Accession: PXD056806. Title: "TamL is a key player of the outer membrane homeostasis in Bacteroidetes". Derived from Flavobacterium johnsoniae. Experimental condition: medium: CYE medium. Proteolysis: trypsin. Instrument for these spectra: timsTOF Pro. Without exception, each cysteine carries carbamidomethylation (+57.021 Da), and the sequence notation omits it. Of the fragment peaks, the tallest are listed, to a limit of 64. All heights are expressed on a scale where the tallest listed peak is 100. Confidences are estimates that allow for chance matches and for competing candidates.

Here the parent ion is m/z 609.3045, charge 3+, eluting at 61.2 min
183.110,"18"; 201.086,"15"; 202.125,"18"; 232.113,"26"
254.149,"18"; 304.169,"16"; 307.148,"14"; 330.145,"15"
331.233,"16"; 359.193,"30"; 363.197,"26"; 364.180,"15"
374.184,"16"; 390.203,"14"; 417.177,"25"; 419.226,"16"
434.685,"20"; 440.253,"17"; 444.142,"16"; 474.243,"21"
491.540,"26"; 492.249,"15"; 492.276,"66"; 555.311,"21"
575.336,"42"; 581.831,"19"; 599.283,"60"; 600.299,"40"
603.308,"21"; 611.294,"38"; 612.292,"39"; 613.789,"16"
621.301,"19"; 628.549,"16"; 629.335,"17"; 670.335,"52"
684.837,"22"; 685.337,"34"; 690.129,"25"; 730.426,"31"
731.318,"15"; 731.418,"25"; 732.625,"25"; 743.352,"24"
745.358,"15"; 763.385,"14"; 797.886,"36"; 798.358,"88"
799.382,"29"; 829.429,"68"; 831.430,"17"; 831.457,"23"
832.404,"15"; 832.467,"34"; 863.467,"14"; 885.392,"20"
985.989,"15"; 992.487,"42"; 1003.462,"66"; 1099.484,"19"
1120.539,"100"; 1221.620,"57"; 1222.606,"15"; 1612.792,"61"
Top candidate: TISGVFTGAYAEHPFTK
Chance of being right: 90%
Error: -7.1 ppm
Bond coverage: 9 of 16
Species: Flavobacterium johnsoniae
Neutral mass: 1824.892 Da
Order not shown by the fragments: T1-G4, A11-E12, P14-K17
What each peak is: 359.193 b4; 440.253 b5-H2O; 492.276 y4; 603.308 precursor-H2O^3; 611.294 y11^2; 629.335 y5; 684.837 y12^2; 685.337 y12^2 iso1; 763.385 b8; 797.886 y15-NH3^2; 829.429 y7; 992.487 y8; 1120.539 y10